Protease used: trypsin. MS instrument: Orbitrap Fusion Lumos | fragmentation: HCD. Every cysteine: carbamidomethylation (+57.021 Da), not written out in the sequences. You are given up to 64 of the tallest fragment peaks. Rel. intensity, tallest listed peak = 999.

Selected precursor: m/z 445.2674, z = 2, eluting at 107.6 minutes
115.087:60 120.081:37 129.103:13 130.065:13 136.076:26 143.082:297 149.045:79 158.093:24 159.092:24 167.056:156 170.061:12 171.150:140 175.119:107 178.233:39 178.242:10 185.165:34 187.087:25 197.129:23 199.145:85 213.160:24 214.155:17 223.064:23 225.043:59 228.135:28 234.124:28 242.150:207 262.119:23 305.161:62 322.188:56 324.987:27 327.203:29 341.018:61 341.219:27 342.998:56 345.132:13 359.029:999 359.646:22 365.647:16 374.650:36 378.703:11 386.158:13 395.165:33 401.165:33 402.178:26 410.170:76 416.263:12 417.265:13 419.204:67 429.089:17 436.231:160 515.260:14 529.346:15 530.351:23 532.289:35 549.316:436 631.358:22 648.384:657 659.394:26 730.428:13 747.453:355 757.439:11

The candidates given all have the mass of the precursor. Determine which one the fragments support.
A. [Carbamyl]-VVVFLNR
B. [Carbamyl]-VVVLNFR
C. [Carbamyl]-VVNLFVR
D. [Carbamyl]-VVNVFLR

B
Matched b and y ions per candidate: 7 for A, 9 for B, 5 for C and 5 for D.

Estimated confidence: highly likely, 85%
Peak identities: 115.09 a1, 120.08 F immonium, 143.08 b1, 158.09 y1-NH3, 171.15 int(VV-CO), 175.12 y1, 185.17 int(VL-CO), 199.15 int(VV), 213.16 int(VL), 214.16 a2, 228.14 int(LN), 234.12 int(NF-CO), 242.15 b2, 262.12 int(NF), 305.16 y2-NH3, 322.19 y2, 327.20 int(VLN), 341.22 b3, 419.20 y3-NH3, 436.23 y3, 532.29 y4-NH3, 549.32 y4, 631.36 y5-NH3, 648.38 y5, 730.43 y6-NH3, 747.45 y6